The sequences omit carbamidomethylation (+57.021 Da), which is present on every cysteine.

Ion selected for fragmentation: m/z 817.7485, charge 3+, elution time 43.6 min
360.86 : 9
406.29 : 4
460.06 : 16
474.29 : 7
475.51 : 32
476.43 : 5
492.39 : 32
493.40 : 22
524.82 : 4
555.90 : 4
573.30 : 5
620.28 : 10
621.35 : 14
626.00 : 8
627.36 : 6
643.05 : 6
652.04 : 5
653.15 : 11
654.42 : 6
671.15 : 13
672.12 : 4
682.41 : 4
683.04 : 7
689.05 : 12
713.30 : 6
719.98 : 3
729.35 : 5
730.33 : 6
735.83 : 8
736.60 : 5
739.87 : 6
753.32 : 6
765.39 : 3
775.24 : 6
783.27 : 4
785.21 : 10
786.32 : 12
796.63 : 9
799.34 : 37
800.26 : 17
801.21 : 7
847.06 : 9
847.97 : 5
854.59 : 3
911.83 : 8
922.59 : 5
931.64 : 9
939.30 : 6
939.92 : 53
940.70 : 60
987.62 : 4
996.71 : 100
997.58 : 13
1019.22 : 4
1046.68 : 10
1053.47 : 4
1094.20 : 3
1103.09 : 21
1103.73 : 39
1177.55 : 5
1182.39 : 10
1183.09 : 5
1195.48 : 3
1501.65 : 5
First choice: VFNVLGETIDLKGDMPEDFRR - confident, 99%
Modifications: none
Chemical formula: C108H171N29O34S
Error: -1.1 ppm
Cleavages seen: 10 of 20
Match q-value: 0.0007
Protein's organism: Trichococcus patagoniensis
Observed mass: 2450.224 Da
Order taken from the database: V1-F2, N3-V4, K12-D14, M15-R21
Identified fragments: 996.71 [y17++], 939.92 [y16++], 1103.09 [y19++], 460.06 [b4], 621.35 [y16-H2O+++ or y16-NH3+++], 796.63 [y13++], 847.06 [y14++], 911.83 [y15++], 626.00 [y10++], 739.87 [y12++], 1501.65 [b14], 573.30 [b5], 682.41 [y11++]

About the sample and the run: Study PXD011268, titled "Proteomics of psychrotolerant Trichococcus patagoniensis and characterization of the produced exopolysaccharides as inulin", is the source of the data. The sample under study is from Trichococcus patagoniensis. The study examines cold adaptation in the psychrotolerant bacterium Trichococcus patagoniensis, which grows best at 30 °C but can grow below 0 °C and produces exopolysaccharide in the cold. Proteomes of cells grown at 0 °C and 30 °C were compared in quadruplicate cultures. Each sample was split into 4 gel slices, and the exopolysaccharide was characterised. Conditions of this sample: strain: DSM 18806T; material: cells; treatment: growth at 30 °C; extract: French press lysate, in-gel tryptic digest; fraction: gel slice b. The peptides come from proteins digested with trypsin. MS/MS on LTQ Orbitrap, fragmentation by CID. Low-resolution MS/MS; allow 0.5 m/z on fragment masses.